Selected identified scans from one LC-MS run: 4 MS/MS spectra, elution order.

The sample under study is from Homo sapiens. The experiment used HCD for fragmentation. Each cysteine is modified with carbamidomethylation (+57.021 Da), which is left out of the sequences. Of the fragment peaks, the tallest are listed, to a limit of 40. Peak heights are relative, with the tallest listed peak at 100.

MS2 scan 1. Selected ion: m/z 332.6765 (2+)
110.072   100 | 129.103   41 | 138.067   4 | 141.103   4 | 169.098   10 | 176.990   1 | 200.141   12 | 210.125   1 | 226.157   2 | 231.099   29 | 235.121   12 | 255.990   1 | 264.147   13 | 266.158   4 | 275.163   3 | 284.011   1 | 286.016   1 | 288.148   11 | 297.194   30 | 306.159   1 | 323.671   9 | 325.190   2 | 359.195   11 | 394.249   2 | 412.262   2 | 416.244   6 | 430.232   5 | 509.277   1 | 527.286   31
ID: HPAKPD
Certainty: confident, 99%
Precursor mass error: +6.6 ppm
Peak identities:
- immonium H, 110.072
- int PA-CO, 141.103
- int PA, 169.098
- int AK, 200.141
- int KP, 226.157
- y2, 231.099
- b2, 235.121
- y5++, 264.147
- b5++, 266.158
- b3-H2O, 288.148
- int PAK, 297.194
- b3, 306.159
- p-H2O++, 323.671
- y3, 359.195
- int PAKP, 394.249
- b4-H2O, 416.244
- y4, 430.232
- y5-H2O, 509.277
- y5, 527.286

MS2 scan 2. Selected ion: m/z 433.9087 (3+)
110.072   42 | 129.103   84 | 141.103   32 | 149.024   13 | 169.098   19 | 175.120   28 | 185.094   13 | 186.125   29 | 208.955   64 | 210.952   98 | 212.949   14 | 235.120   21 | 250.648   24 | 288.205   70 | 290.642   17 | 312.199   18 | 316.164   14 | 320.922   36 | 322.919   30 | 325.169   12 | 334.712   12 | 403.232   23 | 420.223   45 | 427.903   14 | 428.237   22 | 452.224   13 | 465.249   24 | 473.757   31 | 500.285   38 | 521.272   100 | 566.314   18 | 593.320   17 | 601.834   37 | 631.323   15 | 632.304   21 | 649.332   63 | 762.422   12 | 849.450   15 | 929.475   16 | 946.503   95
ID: PAGKPSLQTSSAR
Certainty: confident, 99%
Precursor mass error: +7.7 ppm
Peak identities:
- a2, 141.103
- b2, 169.098
- y1, 175.120
- int PS, 185.094
- int GK, 186.125
- y3-NH3, 316.164
- y6++, 325.169
- y4, 420.223
- p-H2O+++, 427.903
- p-NH3+++, 428.237
- y9++, 473.757
- y5, 521.272
- y11++, 566.314
- y12-NH3++, 593.320
- y12++, 601.834
- y6-H2O, 631.323
- y6-NH3, 632.304
- y6, 649.332
- y7, 762.422
- y8, 849.450
- y9-NH3, 929.475
- y9, 946.503

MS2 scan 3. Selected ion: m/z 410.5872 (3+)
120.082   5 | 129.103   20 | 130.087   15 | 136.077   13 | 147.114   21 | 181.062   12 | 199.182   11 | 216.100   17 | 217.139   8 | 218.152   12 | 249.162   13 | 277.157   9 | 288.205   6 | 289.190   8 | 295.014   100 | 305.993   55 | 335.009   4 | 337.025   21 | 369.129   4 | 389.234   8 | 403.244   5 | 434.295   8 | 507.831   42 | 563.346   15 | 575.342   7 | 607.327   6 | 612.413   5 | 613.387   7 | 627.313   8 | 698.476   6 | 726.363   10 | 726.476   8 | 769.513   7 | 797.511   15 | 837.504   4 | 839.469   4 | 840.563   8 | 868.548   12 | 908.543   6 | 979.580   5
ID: SQFVRPLIAAK
Certainty: confident, 99%
Precursor mass error: +8.6 ppm
Peak identities:
- immonium F, 120.082
- y1-H2O, 129.103
- y1-NH3, 130.087
- y1, 147.114
- b2, 216.100
- y2, 218.152
- y3, 289.190
- y8++, 434.295
- y9++, 507.831
- y10-NH3++, 563.346
- y6, 612.413

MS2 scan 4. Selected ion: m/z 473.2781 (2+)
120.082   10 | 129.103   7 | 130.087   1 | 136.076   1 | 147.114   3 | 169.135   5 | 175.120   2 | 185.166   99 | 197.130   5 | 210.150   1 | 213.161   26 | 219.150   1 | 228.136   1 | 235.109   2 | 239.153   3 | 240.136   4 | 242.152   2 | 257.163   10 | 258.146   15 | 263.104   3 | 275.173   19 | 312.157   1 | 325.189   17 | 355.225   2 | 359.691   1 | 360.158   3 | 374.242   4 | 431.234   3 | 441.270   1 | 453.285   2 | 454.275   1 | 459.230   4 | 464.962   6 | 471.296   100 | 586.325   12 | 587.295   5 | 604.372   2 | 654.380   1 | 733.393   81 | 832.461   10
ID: LVFDPVQK
Certainty: confident, 99%
Precursor mass error: +9.0 ppm
Peak identities:
- immonium F, 120.082
- y1-H2O, 129.103
- y1-NH3, 130.087
- y1, 147.114
- int PV-CO, 169.135
- a2, 185.166
- int PV, 197.130
- b2, 213.161
- int VQ, 228.136
- int FD-CO, 235.109
- y2-H2O, 257.163
- y2-NH3, 258.146
- int FD, 263.104
- y2, 275.173
- int DPV, 312.157
- int PVQ, 325.189
- int FDP, 360.158
- y3, 374.242
- y4-H2O, 453.285
- int VFDP, 459.230
- y4, 471.296
- y5, 586.325
- y6, 733.393
- y7, 832.461